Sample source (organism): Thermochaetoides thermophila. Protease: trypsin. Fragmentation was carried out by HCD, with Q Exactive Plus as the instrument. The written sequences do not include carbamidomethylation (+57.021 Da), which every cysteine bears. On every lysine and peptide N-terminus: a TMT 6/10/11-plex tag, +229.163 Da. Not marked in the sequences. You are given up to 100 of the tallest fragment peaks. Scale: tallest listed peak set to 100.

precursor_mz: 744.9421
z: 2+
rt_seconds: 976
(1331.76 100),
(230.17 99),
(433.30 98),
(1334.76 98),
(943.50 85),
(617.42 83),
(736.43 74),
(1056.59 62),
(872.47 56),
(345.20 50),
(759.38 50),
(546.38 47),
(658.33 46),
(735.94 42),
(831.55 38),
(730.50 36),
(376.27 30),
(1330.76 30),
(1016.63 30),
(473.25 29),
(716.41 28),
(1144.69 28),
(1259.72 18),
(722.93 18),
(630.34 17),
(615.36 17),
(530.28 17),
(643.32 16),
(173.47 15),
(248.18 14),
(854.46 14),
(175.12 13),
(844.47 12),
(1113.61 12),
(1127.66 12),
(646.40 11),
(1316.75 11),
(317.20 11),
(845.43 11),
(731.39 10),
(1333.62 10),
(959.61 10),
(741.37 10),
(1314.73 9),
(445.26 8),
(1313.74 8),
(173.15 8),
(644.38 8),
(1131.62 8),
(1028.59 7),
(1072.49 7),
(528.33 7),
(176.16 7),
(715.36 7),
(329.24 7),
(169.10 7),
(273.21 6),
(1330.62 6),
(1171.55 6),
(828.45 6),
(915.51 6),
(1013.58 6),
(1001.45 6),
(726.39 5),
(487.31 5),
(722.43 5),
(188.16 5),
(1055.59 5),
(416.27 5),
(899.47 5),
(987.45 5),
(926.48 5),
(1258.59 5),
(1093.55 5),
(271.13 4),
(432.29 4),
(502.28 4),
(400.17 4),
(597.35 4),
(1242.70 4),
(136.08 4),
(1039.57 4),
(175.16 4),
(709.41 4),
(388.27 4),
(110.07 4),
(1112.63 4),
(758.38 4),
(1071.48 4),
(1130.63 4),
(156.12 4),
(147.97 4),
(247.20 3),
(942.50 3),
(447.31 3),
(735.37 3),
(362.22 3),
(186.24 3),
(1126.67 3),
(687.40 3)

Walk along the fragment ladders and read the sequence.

With a charge of 2+, the precursor at m/z 744.9421 amounts to 1487.870 Da as a neutral molecule.

Reading from the C-terminal end, the y series starts at water plus a proton (19.018):
y1 376.27: +357.25 = K(+229.16)
y2 433.30: +57.03 = G
y3 546.38: +113.08 = L/I
y4 617.42: +71.04 = A
y5 730.50: +113.08 = L/I
y6 831.55: +101.05 = T
y7 959.61: +128.06 = Q
y8 1016.63: +57.02 = G
y9 1144.69: +128.06 = Q
The gap from the last y ion to the whole peptide (MH+) is 344.19, which corresponds to D with the terminal +229.16

In the b series, reading runs from the N-terminus and begins at a proton (1.007):
b1 345.20: +344.19 = D with the terminal +229.16
b2 473.25: +128.05 = Q
b3 530.28: +57.03 = G
b4 658.33: +128.05 = Q
b5 759.38: +101.05 = T
b6 872.47: +113.09 = L/I
b7 943.50: +71.03 = A
b8 1056.59: +113.09 = L/I
b9 1113.61: +57.02 = G
Delta mass, final b ion to full peptide (MH+ minus water): 357.26 = K(+229.16)

We match the spectrum to DQGQTIAIGK, calculated mass 1487.871 Da. Telling L from I takes more than these masses.

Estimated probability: 0.99
Ion assignments: {"intact tag": 230.17, "a1": 317.20, "b1": 345.20, "y1": 376.27, "y2": 433.30, "a2": 445.26, "b2": 473.25, "a3": 502.28, "b3": 530.28, "y3": 546.38, "y4": 617.42, "a4": 630.34, "b4": 658.33, "y5": 730.50, "a5": 731.39, "p-H2O++": 735.94, "p-NH3++": 736.43, "b5-H2O": 741.37, "b5": 759.38, "y6": 831.55, "a6": 844.47, "b6-H2O": 854.46, "b6": 872.47, "a7": 915.51, "b7-NH3": 926.48, "b7": 943.50, "y7": 959.61, "y8": 1016.63, "a8": 1028.59, "b8-NH3": 1039.57, "b8": 1056.59, "b9": 1113.61, "y9-H2O": 1126.67, "y9-NH3": 1127.66, "y9": 1144.69}